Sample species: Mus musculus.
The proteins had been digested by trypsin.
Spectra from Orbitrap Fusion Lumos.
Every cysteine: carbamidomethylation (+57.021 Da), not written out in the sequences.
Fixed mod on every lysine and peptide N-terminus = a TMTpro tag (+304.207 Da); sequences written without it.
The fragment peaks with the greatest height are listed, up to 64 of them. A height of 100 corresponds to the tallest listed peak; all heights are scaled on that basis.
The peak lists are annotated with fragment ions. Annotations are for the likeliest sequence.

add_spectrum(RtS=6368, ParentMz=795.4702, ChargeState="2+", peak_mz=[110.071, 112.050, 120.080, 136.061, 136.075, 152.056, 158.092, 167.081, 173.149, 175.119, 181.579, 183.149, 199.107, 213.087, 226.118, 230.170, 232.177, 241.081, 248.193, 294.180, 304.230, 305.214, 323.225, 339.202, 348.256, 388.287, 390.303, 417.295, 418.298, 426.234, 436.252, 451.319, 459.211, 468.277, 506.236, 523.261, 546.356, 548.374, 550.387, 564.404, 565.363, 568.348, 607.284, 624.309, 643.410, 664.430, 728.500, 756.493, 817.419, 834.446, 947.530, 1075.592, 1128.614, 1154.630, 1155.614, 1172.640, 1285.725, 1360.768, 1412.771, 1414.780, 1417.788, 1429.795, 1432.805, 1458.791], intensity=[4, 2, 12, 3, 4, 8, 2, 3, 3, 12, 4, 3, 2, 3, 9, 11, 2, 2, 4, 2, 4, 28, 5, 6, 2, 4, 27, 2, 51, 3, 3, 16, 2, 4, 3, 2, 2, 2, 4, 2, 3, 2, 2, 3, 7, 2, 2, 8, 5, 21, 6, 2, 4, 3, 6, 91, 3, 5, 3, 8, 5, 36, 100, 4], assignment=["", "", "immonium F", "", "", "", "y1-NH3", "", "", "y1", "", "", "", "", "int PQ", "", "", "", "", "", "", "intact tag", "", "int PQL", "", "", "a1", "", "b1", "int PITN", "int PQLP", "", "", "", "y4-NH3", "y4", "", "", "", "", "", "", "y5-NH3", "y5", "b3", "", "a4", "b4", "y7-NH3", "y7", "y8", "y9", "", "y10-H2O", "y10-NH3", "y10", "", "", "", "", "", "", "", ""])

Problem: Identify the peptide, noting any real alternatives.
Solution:
#1 LPQLPITNFSR | 99%

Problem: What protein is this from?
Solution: Filamin-A (Flna, Q8BTM8), residues 180 to 190.